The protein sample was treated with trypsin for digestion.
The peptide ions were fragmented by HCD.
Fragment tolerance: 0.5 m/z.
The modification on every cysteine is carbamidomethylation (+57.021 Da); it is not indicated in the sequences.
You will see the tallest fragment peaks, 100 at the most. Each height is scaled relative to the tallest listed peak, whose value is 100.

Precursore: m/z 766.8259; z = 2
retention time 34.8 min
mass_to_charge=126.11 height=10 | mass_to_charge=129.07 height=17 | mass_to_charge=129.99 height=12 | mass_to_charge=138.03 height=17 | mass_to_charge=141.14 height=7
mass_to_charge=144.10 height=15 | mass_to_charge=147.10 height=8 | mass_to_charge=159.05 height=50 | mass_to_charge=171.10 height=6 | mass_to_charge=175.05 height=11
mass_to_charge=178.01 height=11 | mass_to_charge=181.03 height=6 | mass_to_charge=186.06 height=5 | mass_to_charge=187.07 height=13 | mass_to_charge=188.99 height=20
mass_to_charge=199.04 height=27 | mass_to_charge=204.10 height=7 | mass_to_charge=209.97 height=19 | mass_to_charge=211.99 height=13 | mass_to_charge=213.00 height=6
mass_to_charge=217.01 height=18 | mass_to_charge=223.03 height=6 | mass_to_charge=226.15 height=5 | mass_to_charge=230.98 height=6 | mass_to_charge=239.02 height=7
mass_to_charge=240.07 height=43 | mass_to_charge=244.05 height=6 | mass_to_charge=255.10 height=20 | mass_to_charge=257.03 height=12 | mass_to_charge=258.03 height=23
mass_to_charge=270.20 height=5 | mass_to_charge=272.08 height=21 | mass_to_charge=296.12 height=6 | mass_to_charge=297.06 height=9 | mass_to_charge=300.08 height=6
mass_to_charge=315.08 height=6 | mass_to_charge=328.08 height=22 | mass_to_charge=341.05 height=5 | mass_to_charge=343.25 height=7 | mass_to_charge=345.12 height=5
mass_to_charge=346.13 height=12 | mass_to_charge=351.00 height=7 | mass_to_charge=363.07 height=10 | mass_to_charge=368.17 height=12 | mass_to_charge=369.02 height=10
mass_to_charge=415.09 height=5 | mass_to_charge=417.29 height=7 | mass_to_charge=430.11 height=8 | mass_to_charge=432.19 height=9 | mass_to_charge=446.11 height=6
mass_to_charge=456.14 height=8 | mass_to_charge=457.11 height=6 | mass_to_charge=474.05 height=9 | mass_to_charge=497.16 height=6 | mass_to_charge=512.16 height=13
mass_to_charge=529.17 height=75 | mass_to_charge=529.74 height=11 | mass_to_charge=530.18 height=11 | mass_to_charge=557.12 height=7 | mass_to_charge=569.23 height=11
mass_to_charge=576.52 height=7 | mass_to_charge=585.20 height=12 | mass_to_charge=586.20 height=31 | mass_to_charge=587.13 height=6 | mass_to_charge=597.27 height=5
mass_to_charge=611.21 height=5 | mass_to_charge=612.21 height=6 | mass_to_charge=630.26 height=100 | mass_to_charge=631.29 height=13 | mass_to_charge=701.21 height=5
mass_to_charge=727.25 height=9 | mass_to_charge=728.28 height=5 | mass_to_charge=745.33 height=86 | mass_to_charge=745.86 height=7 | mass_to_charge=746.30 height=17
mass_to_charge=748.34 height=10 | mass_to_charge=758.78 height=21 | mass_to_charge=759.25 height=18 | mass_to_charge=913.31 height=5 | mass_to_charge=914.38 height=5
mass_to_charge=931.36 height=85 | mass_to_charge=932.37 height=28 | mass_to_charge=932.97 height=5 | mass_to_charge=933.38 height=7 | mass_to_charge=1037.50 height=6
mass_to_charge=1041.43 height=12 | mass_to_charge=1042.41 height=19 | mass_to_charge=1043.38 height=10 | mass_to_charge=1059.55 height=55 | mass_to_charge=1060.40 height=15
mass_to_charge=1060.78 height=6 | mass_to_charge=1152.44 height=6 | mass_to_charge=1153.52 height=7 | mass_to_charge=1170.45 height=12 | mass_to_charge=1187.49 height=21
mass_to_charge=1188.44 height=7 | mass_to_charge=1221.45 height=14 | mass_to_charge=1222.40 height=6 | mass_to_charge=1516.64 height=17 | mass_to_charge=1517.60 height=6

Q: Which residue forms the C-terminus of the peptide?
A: The residue is arginine (R).

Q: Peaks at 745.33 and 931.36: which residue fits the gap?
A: The spacing of 186.03 matches tryptophan (W), whose residue mass is 186.08.

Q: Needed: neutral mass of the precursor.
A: 1531.637 Da, i.e. (m/z − 1.00728) × 2.

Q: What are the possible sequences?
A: DTEQQWDTPCPR (99%)

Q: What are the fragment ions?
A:
- y1 +R, 175.05
- y2 +P, 272.08
- y3 +C, 432.19
- y4 +P, 529.17
- y5 +T, 630.26
- y6 +D, 745.33
- y7 +W, 931.36
- y8 +Q, 1059.55
- y9 +Q, 1187.49
- b2 +DT, 217.01
- b3 +E, 346.13
- b4 +Q, 474.05
- y2-NH3, 255.10
- y3-NH3, 415.09
- y4-NH3, 512.16
- y5-H2O, 612.21
- y6-H2O, 727.25
- y7-H2O, 913.31
- y7-NH3, 914.38
- y8-H2O, 1041.43
- y8-NH3, 1042.41
- y9-NH3, 1170.45
- b2-H2O, 199.04
- b3-H2O, 328.08
- b4-H2O, 456.14
- b5-NH3, 585.20
- a2, 188.99
- a4, 446.11
- immonium W, 159.05
- y5 iso1, 631.29
- y7 iso1, 932.37
- y8-NH3 iso1, 1043.38
- y8 iso1, 1060.40
- y9 iso1, 1188.44